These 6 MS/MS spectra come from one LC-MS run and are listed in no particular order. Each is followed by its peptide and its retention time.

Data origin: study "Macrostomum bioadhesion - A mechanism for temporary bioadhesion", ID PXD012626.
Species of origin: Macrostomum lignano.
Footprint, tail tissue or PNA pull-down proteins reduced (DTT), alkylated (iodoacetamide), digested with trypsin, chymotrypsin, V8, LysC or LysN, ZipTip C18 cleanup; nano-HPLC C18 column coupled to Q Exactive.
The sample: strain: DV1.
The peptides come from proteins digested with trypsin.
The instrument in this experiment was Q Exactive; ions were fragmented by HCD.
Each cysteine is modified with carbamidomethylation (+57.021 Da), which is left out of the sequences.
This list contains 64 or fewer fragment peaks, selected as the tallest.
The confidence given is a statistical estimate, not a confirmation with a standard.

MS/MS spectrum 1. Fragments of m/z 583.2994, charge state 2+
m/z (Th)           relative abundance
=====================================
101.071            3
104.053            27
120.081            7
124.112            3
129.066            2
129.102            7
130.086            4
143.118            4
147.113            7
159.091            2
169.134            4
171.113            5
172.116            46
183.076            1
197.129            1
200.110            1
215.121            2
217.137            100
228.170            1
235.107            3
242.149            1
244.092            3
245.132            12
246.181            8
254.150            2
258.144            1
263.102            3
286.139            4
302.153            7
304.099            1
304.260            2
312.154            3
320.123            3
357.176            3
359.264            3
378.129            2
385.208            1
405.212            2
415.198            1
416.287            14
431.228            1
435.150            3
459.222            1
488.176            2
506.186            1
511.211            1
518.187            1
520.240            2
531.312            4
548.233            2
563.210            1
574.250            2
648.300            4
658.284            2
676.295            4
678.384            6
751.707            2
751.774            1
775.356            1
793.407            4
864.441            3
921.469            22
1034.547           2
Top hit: MLGADFDGLVK
P(correct): 99%
Peak assignments:
m/z 217.137: a2
m/z 104.053: imm(M)
m/z 921.469: y9
m/z 416.287: y4
m/z 245.132: b2
m/z 246.181: y2
m/z 147.113: y1
m/z 129.102: y1-H2O
m/z 120.081: imm(F)
m/z 302.153: b3
m/z 678.384: y6
m/z 171.113: internal-LG
m/z 130.086: y1-NH3
m/z 143.118: internal-LG-CO
m/z 793.407: y7
m/z 286.139: internal-DGL
m/z 531.312: y5
m/z 244.092: internal-GAD
m/z 235.107: internal-DF-CO
m/z 320.123: internal-FDG
m/z 101.071: internal-GA-CO
m/z 864.441: y8
m/z 263.102: internal-DF
m/z 435.150: internal-DFDG
m/z 359.264: y3
m/z 357.176: internal-LGAD
m/z 1034.547: y10
m/z 129.066: internal-GA
m/z 378.129: internal-DFD
m/z 228.170: y2-H2O
m/z 385.208: internal-DGLV
m/z 242.149: internal-LGA
Eluted at 44.4 min

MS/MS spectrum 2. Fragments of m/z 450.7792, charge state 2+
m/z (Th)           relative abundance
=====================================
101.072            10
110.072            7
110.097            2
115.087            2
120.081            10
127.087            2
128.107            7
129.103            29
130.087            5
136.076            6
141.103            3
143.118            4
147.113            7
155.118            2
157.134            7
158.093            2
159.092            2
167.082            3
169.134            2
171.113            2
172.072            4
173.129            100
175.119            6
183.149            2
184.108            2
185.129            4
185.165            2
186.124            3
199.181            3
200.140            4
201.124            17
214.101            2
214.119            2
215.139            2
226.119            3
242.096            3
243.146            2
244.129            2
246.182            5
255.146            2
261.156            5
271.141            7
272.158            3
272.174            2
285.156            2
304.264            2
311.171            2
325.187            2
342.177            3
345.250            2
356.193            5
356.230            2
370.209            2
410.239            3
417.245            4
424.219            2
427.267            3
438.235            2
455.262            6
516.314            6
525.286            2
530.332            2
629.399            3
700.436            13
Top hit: TVAIGNVVK
P(correct): 99%
Peak assignments:
m/z 173.129: a2
m/z 129.103: y1-H2O
m/z 201.124: b2
m/z 700.436: y7
m/z 157.134: internal-AI-CO
m/z 271.141: internal-GNV
m/z 147.113: y1
m/z 516.314: y5
m/z 130.087: y1-NH3
m/z 246.182: y2
m/z 356.193: internal-AIGN
m/z 172.072: internal-GN
m/z 143.118: internal-VA-CO
m/z 185.129: internal-AI
m/z 629.399: y6
m/z 272.158: b3
m/z 186.124: internal-NV-CO
m/z 285.156: internal-IGN
m/z 345.250: y3
m/z 370.209: internal-GNVV
m/z 171.113: internal-VA
m/z 214.119: internal-NV
Eluted at 28.0 min

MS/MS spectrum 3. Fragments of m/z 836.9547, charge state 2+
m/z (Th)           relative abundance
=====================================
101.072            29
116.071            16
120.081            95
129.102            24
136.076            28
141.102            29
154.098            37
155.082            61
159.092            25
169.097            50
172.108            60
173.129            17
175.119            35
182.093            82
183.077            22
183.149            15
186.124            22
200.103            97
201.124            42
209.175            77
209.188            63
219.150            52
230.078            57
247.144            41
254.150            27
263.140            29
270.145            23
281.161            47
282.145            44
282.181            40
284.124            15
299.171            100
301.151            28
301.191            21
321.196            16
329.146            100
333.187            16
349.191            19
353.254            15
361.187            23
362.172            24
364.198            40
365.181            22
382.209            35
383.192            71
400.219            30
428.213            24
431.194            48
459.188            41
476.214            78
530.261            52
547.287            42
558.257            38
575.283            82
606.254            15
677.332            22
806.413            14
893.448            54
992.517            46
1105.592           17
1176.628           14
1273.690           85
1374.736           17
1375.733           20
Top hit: QAVTPALVSSSWLASR
P(correct): 99%
Peak assignments:
m/z 299.171: b3
m/z 200.103: b2
m/z 1273.690: y12
m/z 182.093: b2-H2O
m/z 383.192: b4-NH3
m/z 172.108: a2
m/z 893.448: y8
m/z 281.161: b3-H2O
m/z 992.517: y9
m/z 282.145: b3-NH3
m/z 282.181: internal-PAL
m/z 382.209: b4-H2O
m/z 175.119: y1
m/z 400.219: b4
m/z 101.072: a1
m/z 159.092: imm(W)
m/z 270.145: internal-TPA
m/z 183.077: b2-NH3
m/z 1375.733: y13+i
m/z 1374.736: y13
m/z 1105.592: y10
m/z 333.187: y3
m/z 1176.628: y11
m/z 806.413: y7
Eluted at 47.1 min

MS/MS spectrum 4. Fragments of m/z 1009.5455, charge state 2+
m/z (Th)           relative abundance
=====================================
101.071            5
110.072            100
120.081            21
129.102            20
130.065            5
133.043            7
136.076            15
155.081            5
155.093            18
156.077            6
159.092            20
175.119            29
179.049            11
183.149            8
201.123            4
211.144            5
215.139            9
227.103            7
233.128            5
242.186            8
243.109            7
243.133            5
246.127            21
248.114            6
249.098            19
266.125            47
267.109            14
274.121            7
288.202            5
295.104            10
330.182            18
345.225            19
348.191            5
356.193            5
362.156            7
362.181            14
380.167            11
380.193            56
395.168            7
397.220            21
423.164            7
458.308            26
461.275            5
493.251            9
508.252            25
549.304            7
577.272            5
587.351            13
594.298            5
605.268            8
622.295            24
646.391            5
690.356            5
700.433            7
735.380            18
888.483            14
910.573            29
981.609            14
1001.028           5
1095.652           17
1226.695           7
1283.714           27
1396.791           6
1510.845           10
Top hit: IEHQNLGMNAPLLEIGLR
P(correct): 99%
Peak assignments:
m/z 110.072: imm(H)
m/z 380.193: b3
m/z 266.125: internal-HQ
m/z 910.573: y8
m/z 175.119: y1
m/z 1283.714: y12
m/z 458.308: y4
m/z 508.252: b4
m/z 622.295: b5
m/z 249.098: internal-EH-H2O
m/z 345.225: y3
m/z 735.380: b6
m/z 1095.652: y10
m/z 362.181: b3-H2O
m/z 267.109: internal-EH
m/z 981.609: y9
m/z 888.483: y16²⁺
m/z 587.351: y5
m/z 380.167: internal-HQN
m/z 1510.845: y14
m/z 215.139: a2
m/z 493.251: internal-HQNL
m/z 605.268: b5-NH3
m/z 183.149: internal-PL-CO
m/z 700.433: y6
m/z 1226.695: y11
m/z 243.109: internal-QN
m/z 395.168: internal-EHQ
m/z 1396.791: y13
m/z 101.071: imm(Q)
m/z 243.133: b2
m/z 594.298: a5
m/z 356.193: internal-QNL
m/z 211.144: internal-PL
m/z 1001.028: precursor-NH3²⁺
m/z 288.202: y2
Eluted at 48.9 min

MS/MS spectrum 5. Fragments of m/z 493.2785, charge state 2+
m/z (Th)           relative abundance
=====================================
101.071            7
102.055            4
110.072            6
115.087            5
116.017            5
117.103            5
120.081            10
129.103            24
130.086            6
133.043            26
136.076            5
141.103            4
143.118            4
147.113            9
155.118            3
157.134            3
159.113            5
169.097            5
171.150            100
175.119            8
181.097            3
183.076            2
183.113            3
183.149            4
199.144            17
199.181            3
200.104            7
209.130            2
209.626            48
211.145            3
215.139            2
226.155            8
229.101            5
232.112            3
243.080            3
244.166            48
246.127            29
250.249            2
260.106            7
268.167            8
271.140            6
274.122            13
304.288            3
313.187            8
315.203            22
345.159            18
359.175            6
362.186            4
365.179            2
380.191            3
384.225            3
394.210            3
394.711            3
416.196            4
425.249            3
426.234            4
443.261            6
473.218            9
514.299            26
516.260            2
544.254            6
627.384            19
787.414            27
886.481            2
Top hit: VVCLAQAPK
P(correct): 99%
Peak assignments:
m/z 171.150: a2
m/z 244.166: y2
m/z 246.127: internal-CL-CO
m/z 787.414: y7
m/z 133.043: imm(C(cam))
m/z 514.299: y5
m/z 129.103: y1-H2O
m/z 315.203: y3
m/z 627.384: y6
m/z 345.159: internal-CLA
m/z 199.144: b2
m/z 274.122: internal-CL
m/z 473.218: internal-CLAQ
m/z 147.113: y1
m/z 226.155: y2-H2O
m/z 313.187: internal-LAQ
m/z 200.104: internal-AQ
m/z 101.071: imm(Q)
m/z 260.106: internal-VC
m/z 443.261: y4
m/z 359.175: b3
m/z 271.140: internal-AQA
m/z 130.086: y1-NH3
m/z 169.097: internal-AP
m/z 426.234: y4-NH3
m/z 141.103: internal-AP-CO
m/z 394.210: y7²⁺
m/z 425.249: y4-H2O
m/z 384.225: internal-LAQA
m/z 232.112: internal-VC-CO
m/z 886.481: y8
Eluted at 24.8 min

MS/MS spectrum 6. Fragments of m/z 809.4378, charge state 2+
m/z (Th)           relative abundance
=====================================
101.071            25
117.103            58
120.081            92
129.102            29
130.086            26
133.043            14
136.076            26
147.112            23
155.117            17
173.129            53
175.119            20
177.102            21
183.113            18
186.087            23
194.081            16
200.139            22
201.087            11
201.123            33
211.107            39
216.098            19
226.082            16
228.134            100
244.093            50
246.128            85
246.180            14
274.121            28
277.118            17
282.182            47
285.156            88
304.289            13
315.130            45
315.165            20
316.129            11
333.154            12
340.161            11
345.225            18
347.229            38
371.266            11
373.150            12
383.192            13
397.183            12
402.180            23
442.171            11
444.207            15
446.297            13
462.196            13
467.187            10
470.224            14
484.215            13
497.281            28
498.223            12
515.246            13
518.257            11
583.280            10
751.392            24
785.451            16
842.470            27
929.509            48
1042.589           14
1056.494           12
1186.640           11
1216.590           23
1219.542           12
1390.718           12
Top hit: VQGFGSISGPNQVTVK
P(correct): 90%
Peak assignments:
m/z 228.134: b2
m/z 120.081: imm(F)
m/z 285.156: b3
m/z 929.509: y9
m/z 211.107: b2-NH3
m/z 347.229: y3
m/z 129.102: y1-H2O
m/z 842.470: y8
m/z 130.086: y1-NH3
m/z 101.071: imm(Q)
m/z 751.392: y15-NH3²⁺
m/z 147.112: y1
m/z 200.139: a2
m/z 785.451: y7
m/z 1042.589: y10
m/z 246.180: y2
m/z 446.297: y4
m/z 397.183: internal-GPNQ
m/z 333.154: internal-QGF
m/z 1390.718: y14
m/z 340.161: internal-PNQ
m/z 1186.640: y12
Eluted at 34.6 min